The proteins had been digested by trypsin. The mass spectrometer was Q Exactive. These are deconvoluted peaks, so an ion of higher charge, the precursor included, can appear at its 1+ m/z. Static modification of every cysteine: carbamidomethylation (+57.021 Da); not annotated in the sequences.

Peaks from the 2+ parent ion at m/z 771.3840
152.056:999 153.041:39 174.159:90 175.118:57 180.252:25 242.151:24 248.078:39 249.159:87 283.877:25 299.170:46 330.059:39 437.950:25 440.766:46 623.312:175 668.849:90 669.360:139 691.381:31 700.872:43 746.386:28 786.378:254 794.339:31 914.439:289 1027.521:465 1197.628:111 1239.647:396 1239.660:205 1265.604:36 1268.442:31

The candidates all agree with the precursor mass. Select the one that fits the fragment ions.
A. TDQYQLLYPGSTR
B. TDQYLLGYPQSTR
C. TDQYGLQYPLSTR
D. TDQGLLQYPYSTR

D: TDQGLLQYPYSTR. Totals of matched b and y ions: 2 for A, 2 for B, 2 for C and 6 for D.

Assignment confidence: 0.99
Peak labels: 175.12 [y1], 299.17 [int(QGL)], 623.31 [y5], 786.38 [y6], 914.44 [y7], 1027.52 [y8], 1197.63 [y10]